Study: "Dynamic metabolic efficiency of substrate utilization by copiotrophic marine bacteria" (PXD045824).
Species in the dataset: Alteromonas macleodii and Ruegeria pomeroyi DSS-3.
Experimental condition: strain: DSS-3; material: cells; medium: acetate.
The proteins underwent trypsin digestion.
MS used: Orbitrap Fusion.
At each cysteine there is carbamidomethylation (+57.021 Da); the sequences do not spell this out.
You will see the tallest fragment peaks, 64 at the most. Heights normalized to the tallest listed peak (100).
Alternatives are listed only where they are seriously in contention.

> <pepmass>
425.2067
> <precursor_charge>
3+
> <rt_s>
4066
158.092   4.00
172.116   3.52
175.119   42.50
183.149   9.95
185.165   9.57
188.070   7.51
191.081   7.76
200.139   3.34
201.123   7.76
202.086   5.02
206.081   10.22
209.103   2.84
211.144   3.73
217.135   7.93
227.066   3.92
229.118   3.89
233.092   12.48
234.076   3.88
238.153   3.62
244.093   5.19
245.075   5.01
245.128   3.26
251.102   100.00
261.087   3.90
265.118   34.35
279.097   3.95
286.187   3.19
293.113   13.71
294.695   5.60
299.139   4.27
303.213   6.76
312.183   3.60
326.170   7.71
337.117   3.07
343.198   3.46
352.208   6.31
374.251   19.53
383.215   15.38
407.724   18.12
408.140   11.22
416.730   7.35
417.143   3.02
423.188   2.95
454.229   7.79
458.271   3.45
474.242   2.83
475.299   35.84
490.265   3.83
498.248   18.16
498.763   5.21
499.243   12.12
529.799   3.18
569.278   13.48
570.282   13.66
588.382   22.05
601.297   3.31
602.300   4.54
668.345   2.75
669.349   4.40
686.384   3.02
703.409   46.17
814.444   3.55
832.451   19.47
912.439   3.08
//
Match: DYYEDLTAKR
Estimated probability: 0.99
Modifications: none | Chemical formula: C56H84N14O20 | Bond coverage: 8 of 9 | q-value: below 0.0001 | Protein match: NADH:ubiquinone oxidoreductase 41 kD complex I subunit (nuoE, Q5LPR9) | Location: 152-161 | Precursor neutral mass: 1272.598 Da | Order not shown by the fragments: D1-Y2
Interpreted peaks:
251.10 a2
703.41 y6
175.12 y1
475.30 y4
265.12 YE-CO internal
588.38 y5
374.25 y3
832.45 y7
407.72 y7-H2O++
293.11 YE internal
408.14 YED internal
201.12 DL-CO internal
416.73 y7++
303.21 y2
352.21 y6++
294.70 y5++
245.08 ED internal
158.09 y1-NH3
279.10 b2
227.07 ED-H2O internal
261.09 b2-H2O
229.12 DL internal
238.15 y4++
814.44 y7-H2O
458.27 y4-NH3
200.14 AK internal
286.19 y2-NH3
686.38 y6-NH3